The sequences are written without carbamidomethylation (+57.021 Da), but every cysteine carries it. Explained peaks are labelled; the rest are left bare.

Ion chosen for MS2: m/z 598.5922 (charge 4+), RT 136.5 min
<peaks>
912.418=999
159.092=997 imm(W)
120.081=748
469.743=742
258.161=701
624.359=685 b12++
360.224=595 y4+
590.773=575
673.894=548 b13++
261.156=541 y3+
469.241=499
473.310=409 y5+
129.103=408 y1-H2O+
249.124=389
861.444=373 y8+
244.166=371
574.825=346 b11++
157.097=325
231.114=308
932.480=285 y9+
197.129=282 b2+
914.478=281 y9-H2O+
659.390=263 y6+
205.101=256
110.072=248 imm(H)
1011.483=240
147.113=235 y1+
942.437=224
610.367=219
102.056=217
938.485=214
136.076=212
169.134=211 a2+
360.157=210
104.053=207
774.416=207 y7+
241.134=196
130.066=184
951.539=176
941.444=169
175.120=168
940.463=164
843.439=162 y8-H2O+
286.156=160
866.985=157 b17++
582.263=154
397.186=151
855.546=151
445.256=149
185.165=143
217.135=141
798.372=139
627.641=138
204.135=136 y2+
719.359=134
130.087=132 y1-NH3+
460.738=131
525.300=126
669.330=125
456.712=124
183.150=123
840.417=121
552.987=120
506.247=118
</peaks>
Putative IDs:
- VPLTSLKSHQGVVIASDWLVGGK	0.99
Mods: none
Chemical formula: C109H179N29O31
Mass error: +3.1 ppm
Matched intensity: 40%
Bond coverage: 13 of 22
Taxon: Homo sapiens
Observed mass: 2390.340 Da
Residues whose order the peaks leave open: V1-P2, L3-G11

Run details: The sample comes from Homo sapiens. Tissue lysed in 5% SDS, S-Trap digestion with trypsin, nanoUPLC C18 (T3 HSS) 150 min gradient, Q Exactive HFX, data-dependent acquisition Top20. Sample details: material: brain tissue; clinical group: idiopathic Parkinson's disease. The proteins were cleaved with trypsin. The fragments were produced by HCD.